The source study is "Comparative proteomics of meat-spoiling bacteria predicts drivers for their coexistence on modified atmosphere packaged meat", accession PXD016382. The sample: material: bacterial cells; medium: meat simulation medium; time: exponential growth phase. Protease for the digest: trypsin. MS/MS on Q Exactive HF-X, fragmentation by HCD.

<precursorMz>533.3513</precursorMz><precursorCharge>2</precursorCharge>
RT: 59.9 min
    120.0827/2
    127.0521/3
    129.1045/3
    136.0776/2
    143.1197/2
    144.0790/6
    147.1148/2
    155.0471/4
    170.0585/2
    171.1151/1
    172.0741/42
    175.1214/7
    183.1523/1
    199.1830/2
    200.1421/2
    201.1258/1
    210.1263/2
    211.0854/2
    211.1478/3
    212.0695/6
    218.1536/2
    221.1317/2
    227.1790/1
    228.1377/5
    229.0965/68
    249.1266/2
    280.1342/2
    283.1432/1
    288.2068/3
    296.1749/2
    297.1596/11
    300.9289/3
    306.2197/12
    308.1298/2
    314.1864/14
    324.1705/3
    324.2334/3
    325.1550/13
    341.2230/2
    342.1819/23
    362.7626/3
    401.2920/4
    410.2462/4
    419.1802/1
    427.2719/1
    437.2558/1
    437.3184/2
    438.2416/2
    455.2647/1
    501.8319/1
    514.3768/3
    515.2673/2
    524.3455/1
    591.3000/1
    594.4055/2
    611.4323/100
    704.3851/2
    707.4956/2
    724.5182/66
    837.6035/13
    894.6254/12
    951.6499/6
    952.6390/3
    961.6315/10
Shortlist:
1. NGGILPLILR (99%)
Modifications: none; Mass error: +16.3 ppm; Explained intensity: 87%; Cleavages seen: 9 of 9; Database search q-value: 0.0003; Order taken from the database: none
Annotation: y1 at 175.12; y2 at 288.21; y3 at 401.29; y4 at 514.38; y5 at 611.43; y5^2 at 306.22; y6 at 724.52; y6^2 at 362.76; y7 at 837.60; y8 at 894.63; y9 at 951.65; b2 at 172.07; b3 at 229.10; b4 at 342.18; b5 at 455.26; y5-17 at 594.41; y6-17 at 707.50; b2-17 at 155.05; b3-18 at 211.09; b3-17 at 212.07; b4-18 at 324.17; b4-17 at 325.16; b5-18 at 437.26; b5-17 at 438.24; a2 at 144.08; a4 at 314.19; a5 at 427.27; prec-18^2 at 524.35; internal GI-28 at 143.12; internal GI at 171.12; internal LP-28 at 183.15; internal IL-28 at 199.18; internal LP at 211.15; internal IL at 227.18; internal GGI at 228.14; internal ILP at 324.23; internal GGIL at 341.22; internal ILPL at 437.32